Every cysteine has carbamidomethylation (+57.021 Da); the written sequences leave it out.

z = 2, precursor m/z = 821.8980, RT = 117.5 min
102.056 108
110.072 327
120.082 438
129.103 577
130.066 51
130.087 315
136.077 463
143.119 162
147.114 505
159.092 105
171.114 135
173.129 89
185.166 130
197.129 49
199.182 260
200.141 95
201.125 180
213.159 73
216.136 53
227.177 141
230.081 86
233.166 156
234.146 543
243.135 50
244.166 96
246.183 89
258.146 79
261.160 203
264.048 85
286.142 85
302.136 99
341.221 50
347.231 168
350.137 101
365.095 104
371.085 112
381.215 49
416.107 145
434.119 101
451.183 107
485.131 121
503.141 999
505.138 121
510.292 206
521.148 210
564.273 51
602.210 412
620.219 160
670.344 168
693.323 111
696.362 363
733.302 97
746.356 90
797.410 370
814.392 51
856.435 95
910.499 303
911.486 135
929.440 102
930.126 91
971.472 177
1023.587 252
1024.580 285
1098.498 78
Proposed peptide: (carb)-Q(deam)TCSVILTGEYISK
Probability: 45%
Close rivals: (carb)-QTCSVILTGEYISK via the M+1 peak, 40%
Taxon: Homo sapiens
Observed mass: 1641.781 Da
Fragment ions for the leading candidate:
102.056 108 E immonium
110.072 327 ?
120.082 438 ?
129.103 577 y1-18
130.066 51 ?
130.087 315 y1-17
136.077 463 Y immonium
143.119 162 ?
147.114 505 y1
159.092 105 ?
171.114 135 ?
173.129 89 ?
185.166 130 ?
197.129 49 ?
199.182 260 ?
200.141 95 ?
201.125 180 ?
213.159 73 ?
216.136 53 y2-18
227.177 141 ?
230.081 86 ?
233.166 156 ?
234.146 543 y2
243.135 50 ?
244.166 96 ?
246.183 89 ?
258.146 79 ?
261.160 203 ?
264.048 85 ?
286.142 85 ?
302.136 99 ?
341.221 50 ?
347.231 168 y3
350.137 101 int GEY
365.095 104 ?
371.085 112 ?
381.215 49 ?
416.107 145 ?
434.119 101 ?
451.183 107 int TGEY
485.131 121 ?
503.141 999 ?
505.138 121 ?
510.292 206 y4
521.148 210 ?
564.273 51 ?
602.210 412 ?
620.219 160 ?
670.344 168 ?
693.323 111 ?
696.362 363 y6
733.302 97 ?
746.356 90 ?
797.410 370 y7
814.392 51 ?
856.435 95 ?
910.499 303 y8
911.486 135 ?
929.440 102 b8-18
930.126 91 ?
971.472 177 ?
1023.587 252 y9
1024.580 285 ?
1098.498 78 ?

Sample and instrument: Species: Homo sapiens. Recorded for this sample: method: Q Exactive, LC-MS/MS. Fragmentation used: HCD.